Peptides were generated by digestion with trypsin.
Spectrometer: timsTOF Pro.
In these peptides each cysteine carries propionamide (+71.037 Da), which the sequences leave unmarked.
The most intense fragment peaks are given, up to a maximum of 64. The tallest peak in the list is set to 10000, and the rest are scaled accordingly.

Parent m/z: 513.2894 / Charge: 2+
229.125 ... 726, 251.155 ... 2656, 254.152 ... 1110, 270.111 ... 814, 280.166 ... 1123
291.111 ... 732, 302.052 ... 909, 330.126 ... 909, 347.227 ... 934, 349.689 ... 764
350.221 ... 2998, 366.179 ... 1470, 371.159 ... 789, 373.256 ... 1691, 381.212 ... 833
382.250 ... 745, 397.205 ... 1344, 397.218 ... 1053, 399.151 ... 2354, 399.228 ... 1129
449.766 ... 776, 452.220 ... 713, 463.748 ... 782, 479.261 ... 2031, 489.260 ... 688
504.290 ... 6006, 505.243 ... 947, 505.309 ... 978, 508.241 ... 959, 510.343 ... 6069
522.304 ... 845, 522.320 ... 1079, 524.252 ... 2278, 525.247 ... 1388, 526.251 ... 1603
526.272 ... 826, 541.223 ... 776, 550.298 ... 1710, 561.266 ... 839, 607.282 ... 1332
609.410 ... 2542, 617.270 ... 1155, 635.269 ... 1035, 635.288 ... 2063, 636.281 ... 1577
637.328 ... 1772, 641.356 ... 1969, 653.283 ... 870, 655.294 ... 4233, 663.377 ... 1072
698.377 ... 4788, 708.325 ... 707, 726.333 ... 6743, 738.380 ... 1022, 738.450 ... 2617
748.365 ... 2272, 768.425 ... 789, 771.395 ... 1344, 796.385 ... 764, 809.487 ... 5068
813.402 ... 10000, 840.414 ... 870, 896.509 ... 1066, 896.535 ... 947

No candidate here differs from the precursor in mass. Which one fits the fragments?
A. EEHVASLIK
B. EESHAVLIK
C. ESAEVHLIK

The answer is C. Matched b and y ions stand at 2 for A, 2 for B and 6 for C.

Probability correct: 99%
Fragment matches: [(270.111, "b3-H2O"), (350.221, "int(VHL)"), (366.179, "int(EVH)"), (399.151, "b4-H2O"), (479.261, "int(EVHL)"), (504.290, "precursor-H2O++"), (510.343, "y4"), (609.410, "y5"), (635.269, "b6-H2O"), (653.283, "b6"), (738.450, "y6"), (748.365, "b7-H2O"), (809.487, "y7"), (896.509, "y8")]